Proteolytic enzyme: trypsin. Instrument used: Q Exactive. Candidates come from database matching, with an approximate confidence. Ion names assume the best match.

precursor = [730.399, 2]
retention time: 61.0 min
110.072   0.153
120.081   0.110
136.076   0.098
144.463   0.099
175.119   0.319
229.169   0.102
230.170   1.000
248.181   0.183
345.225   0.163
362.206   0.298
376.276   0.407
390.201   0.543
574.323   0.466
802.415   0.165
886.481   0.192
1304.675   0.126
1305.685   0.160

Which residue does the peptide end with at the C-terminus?
R, arginine.

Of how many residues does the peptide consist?
11 residues long.

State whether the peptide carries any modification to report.
Reportable modification: yes; a TMT 6/10/11-plex tag on the N-terminus and carbamidomethylation on C1.

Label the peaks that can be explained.
175.119 (y1 +R), 345.225 (y3 +AV), 886.481 (y8), 390.201 (b1 +[TMT6plex]-C[Carbamidomethyl]), 574.323 (b3 +LA), 802.415 (b5 +PM), 362.206 (a1), 230.170 (intact tag)

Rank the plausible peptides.
[TMT6plex]-C[Carbamidomethyl]LAPMLAEAVR
Match probability: 99%
Also possible: -

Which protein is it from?
Trifunctional enzyme subunit alpha, mitochondrial (hadhab, A3KMH5), residues 550 to 560 (not unique: other genes encoding it, 1).

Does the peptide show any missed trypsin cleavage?
The peptide contains none.

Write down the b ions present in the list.
b1, b3 and b5.

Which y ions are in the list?
y1, y3 and y8.